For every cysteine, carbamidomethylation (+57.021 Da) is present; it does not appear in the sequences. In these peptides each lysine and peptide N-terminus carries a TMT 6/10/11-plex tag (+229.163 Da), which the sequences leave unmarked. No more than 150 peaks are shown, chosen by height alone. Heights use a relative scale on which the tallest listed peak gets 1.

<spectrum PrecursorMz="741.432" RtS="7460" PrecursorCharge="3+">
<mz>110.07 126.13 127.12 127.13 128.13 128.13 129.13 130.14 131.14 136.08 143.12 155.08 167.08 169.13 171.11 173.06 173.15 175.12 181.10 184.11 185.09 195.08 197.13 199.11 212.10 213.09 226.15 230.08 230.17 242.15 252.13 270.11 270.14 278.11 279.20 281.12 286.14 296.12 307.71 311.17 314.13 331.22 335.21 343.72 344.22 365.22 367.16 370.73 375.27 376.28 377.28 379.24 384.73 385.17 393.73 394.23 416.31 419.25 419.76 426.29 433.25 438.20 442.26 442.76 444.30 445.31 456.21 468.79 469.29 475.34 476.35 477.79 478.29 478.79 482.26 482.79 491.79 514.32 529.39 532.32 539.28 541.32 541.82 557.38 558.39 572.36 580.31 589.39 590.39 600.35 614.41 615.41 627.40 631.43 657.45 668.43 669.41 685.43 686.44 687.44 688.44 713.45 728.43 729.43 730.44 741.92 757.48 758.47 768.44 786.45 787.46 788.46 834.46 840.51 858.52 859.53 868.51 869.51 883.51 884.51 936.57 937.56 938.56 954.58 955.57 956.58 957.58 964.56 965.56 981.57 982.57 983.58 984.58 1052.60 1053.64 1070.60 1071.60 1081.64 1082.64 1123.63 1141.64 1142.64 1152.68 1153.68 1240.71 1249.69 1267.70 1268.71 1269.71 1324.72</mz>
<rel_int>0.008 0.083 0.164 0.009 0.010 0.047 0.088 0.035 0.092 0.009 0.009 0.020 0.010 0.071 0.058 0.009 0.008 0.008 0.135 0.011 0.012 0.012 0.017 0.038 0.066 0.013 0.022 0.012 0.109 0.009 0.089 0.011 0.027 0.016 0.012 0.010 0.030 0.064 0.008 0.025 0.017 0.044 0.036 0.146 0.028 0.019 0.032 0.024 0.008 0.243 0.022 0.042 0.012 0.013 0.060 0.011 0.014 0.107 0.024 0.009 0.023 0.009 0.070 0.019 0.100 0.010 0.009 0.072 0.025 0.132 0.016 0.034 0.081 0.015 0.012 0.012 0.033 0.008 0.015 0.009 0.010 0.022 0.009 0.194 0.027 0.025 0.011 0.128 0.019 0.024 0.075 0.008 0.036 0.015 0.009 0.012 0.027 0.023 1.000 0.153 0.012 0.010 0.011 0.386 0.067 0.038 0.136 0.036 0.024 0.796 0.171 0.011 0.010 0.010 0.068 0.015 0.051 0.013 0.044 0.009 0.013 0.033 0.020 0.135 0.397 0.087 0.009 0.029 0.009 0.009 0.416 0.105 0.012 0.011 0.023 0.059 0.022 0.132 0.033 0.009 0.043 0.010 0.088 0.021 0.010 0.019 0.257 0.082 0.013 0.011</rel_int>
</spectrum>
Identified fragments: y1 +K 376.28 | y2 +V 475.34 | y3 +N 589.39 | y4 +P 686.44 | y4²⁺ 343.72 | y5 +A 757.48 | y5²⁺ 379.24 | y6 +T 858.52 | y7 +P 955.57 | y7²⁺ 478.29 | y8 +D 1070.60 | y9 +A 1141.64 | y10 +V 1240.71 | b1 +T 331.22 | b2 +L 444.30 | b3 +L 557.38 | b4 +G 614.41 | b5 +D 729.43 | b6 +G 786.45 | b7 +P 883.51 | b8 +V 982.57 | b9 +V 1081.64 | b10 +A 1152.68 | b11 +D 1267.70 | y3-NH3 572.36 | y4-H2O 668.43 | y4-NH3 669.41 | y4-NH3²⁺ 335.21 | y5-NH3²⁺ 370.73 | y6-H2O 840.51 | y7-H2O 937.56 | y8-H2O 1052.60 | y9-H2O 1123.63 | b2-H2O 426.29 | b6-H2O 768.44 | b8-H2O 964.56 | b11-H2O 1249.69 | a2 416.31 | a3 529.39 | a8 954.58 | a9 1053.64 | int. LG-CO 143.12 | int. GP 155.08 | int. PV-CO 169.13 | int. LG 171.11 | int. GD 173.06 | int. PT-H2O 181.10 | int. PN-CO 184.11 | int. DP-CO 185.09 | int. PV 197.13 | int. PT 199.11 | int. PN 212.10 | int. DP 213.09 | int. GDG 230.08 | int. PTA-H2O 252.13 | int. DGP 270.11 | int. PTA 270.14 | int. LGD 286.14 | int. DPT-H2O 296.12 | int. PNV 311.17 | int. DPT 314.13 | int. ADPT 385.17 | int. PVVAD 482.26 | int. PTAPNV 580.31 | whole tag 230.17 | reporter 126.13 | reporter 127.12 | reporter 127.13 | reporter 128.13 | reporter 128.13 | reporter 129.13 | reporter 130.14 | reporter 131.14 | y4²⁺ iso1 344.22 | y1 iso1 377.28 | b2 iso1 445.31 | y2 iso1 476.35 | y7²⁺ iso1 478.79 | b3 iso1 558.39 | y3 iso1 590.39 | b4 iso1 615.41 | y4 iso1 687.44 | y4 iso2 688.44 | b5 iso1 730.44 | y5 iso1 758.47 | b6 iso1 787.46 | b6 iso2 788.46 | y6 iso1 859.53 | b7 iso1 884.51 | y7 iso1 956.58 | y7 iso2 957.58 | b8-H2O iso1 965.56 | b8 iso1 983.58 | b8 iso2 984.58 | y8 iso1 1071.60 | b9 iso1 1082.64 | y9 iso1 1142.64 | b10 iso1 1153.68 | b11 iso1 1268.71 | b11 iso2 1269.71
Rank 1: TLLGDGPVVADPTAPNVK
Reliability: high
Molecular formula: C94[13C]8H170N22[15N]2O30
Monoisotopic mass: 2221.2724 Da
Source protein: Rho GDP dissociation inhibitor beta (ARHGDIB, A0ABI7ZW65)
Position in protein: 89-106
Species: Felis catus
Residues whose order the peaks leave open: none

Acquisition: Source organism: Felis catus. Conditions of this sample: material: kidney cortex. The protease here was trypsin. The spectra were recorded on Orbitrap Fusion Lumos.